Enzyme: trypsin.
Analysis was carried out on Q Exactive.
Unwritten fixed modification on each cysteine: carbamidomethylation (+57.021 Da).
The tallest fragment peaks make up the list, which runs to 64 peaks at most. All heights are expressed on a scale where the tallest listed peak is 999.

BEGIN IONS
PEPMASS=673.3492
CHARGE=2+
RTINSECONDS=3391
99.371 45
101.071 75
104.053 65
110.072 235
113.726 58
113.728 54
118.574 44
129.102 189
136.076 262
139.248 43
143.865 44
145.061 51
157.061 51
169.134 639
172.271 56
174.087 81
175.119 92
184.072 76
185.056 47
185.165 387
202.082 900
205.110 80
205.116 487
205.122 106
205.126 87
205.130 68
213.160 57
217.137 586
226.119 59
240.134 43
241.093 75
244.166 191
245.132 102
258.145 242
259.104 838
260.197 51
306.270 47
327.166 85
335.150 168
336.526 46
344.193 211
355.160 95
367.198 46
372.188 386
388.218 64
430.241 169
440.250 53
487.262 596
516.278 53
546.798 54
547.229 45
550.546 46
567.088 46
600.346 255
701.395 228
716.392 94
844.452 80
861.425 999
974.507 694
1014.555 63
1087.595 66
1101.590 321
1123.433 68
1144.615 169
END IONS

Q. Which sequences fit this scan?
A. NSGLICTIGPASR
Estimated confidence: 99%

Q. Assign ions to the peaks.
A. 145.061 -> int(SG) | 174.087 -> a2 | 175.119 -> y1 | 184.072 -> b2-18 | 185.056 -> b2-17 | 202.082 -> b2 | 226.119 -> int(GPA) | 240.134 -> int(SGL-18) | 241.093 -> b3-18 | 258.145 -> int(SGL) | 259.104 -> b3 | 344.193 -> a4 | 355.160 -> b4-17 | 372.188 -> b4 | 430.241 -> y4 | 487.262 -> y5 | 600.346 -> y6 | 701.395 -> y7 | 861.425 -> y8 | 974.507 -> y9 | 1087.595 -> y10 | 1144.615 -> y11
Probable second peptide in the scan: IMSGLQSLQGSPK (2+), giving 244.166 -> y2 | 245.132 -> b2 | 388.218 -> y4 | 516.278 -> y5 | 716.392 -> y7 | 844.452 -> y8 | 1014.555 -> y10 | 1101.590 -> y11